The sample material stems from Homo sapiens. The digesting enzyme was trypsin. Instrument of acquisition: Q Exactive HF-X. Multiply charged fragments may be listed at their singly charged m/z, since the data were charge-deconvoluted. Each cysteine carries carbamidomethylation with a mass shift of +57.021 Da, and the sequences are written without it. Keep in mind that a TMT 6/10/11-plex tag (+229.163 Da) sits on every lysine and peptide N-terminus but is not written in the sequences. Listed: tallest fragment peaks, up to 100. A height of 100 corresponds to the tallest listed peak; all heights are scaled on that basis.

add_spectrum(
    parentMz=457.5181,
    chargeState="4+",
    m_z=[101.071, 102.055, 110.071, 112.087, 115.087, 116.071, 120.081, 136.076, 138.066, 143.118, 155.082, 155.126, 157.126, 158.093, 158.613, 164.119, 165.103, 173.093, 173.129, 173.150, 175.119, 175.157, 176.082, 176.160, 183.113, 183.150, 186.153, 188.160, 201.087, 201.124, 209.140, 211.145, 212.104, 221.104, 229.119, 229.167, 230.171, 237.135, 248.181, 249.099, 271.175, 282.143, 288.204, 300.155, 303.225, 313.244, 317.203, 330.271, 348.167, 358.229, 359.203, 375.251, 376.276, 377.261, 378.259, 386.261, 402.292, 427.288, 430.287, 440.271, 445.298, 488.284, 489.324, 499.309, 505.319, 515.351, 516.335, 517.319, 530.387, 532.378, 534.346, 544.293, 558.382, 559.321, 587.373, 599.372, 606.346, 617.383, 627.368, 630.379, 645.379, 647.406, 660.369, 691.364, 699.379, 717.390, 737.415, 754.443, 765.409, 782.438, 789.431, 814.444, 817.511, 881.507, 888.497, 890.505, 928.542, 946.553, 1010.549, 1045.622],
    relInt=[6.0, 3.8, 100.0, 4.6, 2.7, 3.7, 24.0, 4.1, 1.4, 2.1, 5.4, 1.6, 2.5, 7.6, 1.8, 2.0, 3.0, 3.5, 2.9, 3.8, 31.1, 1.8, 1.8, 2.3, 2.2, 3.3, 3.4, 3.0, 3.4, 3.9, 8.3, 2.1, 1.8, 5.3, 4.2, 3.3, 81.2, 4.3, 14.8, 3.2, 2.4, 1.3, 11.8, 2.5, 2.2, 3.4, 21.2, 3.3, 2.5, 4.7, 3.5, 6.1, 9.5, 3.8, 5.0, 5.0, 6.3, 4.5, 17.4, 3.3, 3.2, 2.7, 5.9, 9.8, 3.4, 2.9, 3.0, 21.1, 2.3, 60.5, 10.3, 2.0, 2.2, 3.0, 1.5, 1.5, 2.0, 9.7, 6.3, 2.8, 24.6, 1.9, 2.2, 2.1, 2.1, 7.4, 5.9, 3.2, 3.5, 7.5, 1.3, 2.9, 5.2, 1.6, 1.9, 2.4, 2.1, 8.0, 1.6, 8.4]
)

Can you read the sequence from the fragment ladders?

Precursor: m/z 457.5181; charge: 4+; neutral mass: 1826.043 Da.

y series, C-terminal residue first, counted from water plus a proton (19.018):
y1 175.119: +156.101 = R
y2 532.378: +357.259 = K(+229.16)
y3 647.406: +115.028 = D
y5 817.511: +170.105 = a gap (could be A + V, or G + L/I, in either order)
y6 946.553: +129.042 = E
y7 1045.622: +99.069 = V
From the end of the y ladder to the whole peptide (MH+): 781.43 = residues not identified by this step

For the b series, read from the N-terminus and start from a proton (1.007):
b1 317.203: +316.196 = S with the terminal +229.16
b2 430.287: +113.084 = L/I
b3 517.319: +87.032 = S
b4 645.379: +128.060 = Q
b5 782.438: +137.059 = H
b6 881.507: +99.069 = V
b7 1010.549: +129.042 = E

From these steps alone: SLSQHVE[170.105 Da]DKR. L is written for L/I.

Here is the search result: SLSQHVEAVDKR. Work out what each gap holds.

AV weighs 170.106, for the gap of 170.105.
Calculated mass 1826.042 Da; observed 1826.043 Da.

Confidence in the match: 99%
Fragment assignments: [(101.071, "imm Q"), (102.055, "imm E"), (110.071, "imm H"), (112.087, "imm R-NH3"), (158.093, "y1-NH3"), (173.093, "int EA-CO"), (173.129, "int LS-CO"), (175.119, "y1"), (183.113, "int LS-H2O"), (201.087, "int EA"), (201.124, "int LS"), (209.140, "int HV-CO"), (229.119, "int VE"), (230.171, "intact tag"), (237.135, "int HV"), (300.155, "int VEA"), (317.203, "b1"), (402.292, "a2"), (430.287, "b2"), (489.324, "a3"), (499.309, "b3-H2O"), (515.351, "y2-NH3"), (517.319, "b3"), (532.378, "y2"), (617.383, "a4"), (627.368, "b4-H2O"), (630.379, "y3-NH3"), (645.379, "b4"), (647.406, "y3"), (754.443, "a5"), (765.409, "b5-NH3"), (782.438, "b5"), (817.511, "y5"), (881.507, "b6"), (928.542, "y6-H2O"), (946.553, "y6"), (1010.549, "b7"), (1045.622, "y7")]